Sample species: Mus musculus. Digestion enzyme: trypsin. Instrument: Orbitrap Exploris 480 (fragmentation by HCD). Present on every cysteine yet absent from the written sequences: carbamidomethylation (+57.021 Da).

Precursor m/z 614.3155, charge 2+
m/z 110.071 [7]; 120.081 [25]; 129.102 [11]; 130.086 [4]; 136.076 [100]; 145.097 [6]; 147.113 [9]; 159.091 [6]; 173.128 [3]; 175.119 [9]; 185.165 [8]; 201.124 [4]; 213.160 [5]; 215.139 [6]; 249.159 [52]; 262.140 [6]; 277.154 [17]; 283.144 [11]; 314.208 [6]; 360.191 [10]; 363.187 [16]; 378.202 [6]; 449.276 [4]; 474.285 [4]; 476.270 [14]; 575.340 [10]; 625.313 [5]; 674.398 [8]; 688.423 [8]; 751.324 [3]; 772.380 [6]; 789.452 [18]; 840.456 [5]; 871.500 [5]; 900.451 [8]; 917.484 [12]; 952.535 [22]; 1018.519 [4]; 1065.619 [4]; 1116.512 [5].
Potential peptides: {"FYQDSLWLR": "90%"}
Mods: none
Backbone bonds with an ion: 4 of 8
Organism: Mus musculus
Peak identities:
m/z 110.071 [7] (?); 120.081 [25] (immonium F); 129.102 [11] (?); 130.086 [4] (?); 136.076 [100] (immonium Y); 145.097 [6] (?); 147.113 [9] (?); 159.091 [6] (immonium W); 173.128 [3] (?); 175.119 [9] (y1); 185.165 [8] (?); 201.124 [4] (?); 213.160 [5] (?); 215.139 [6] (?); 249.159 [52] (?); 262.140 [6] (?); 277.154 [17] (?); 283.144 [11] (a2); 314.208 [6] (?); 360.191 [10] (?); 363.187 [16] (?); 378.202 [6] (?); 449.276 [4] (?); 474.285 [4] (y3); 476.270 [14] (?); 575.340 [10] (?); 625.313 [5] (?); 674.398 [8] (y5); 688.423 [8] (?); 751.324 [3] (?); 772.380 [6] (?); 789.452 [18] (?); 840.456 [5] (?); 871.500 [5] (?); 900.451 [8] (y7-17); 917.484 [12] (y7); 952.535 [22] (?); 1018.519 [4] (?); 1065.619 [4] (?); 1116.512 [5] (?).
Another precursor seems to contribute: YLYTLVITDK, charge 2, m/z 614.84; its peaks: y1 147.113, y2 262.140, b2 277.154, y3 363.187, y4 476.270, y5 575.340, y6 688.423, y8 952.535, y9 1065.619